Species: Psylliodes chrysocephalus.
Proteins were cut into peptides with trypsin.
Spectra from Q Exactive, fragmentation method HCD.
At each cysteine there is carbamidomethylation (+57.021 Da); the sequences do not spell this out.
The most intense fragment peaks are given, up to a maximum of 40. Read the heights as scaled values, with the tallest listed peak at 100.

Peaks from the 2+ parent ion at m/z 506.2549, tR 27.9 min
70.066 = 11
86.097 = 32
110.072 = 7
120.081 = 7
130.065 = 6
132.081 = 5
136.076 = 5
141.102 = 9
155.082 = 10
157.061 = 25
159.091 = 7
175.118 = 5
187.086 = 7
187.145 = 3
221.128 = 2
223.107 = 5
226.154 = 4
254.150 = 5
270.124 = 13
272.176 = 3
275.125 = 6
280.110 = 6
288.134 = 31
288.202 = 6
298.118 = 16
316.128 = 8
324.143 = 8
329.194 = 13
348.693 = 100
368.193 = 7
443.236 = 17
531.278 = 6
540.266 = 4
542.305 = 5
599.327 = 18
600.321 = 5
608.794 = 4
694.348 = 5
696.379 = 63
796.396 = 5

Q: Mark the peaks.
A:
y1+ +R 175.12
y3+ +PG 329.19
y4+ +N 443.24
y5+ +V 542.31
y6+ +G 599.33
y7+ +P 696.38
y7++ 348.69
b2+ +EW 316.13
b2-H2O+ 298.12
a2+ 288.13
internal-PG 155.08
internal-PGV 254.15
internal-PGVN 368.19
P immonium 70.07
W immonium 159.09

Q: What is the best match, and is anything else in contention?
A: EWPGVNPGR
Confidence in the match: 0.99

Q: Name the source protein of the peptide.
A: Medium-chain specific acyl-CoA dehydrogenase, mitochondrial (PSYICH_LOCUS7886, A0A9P0G9H5), residues 225 to 233.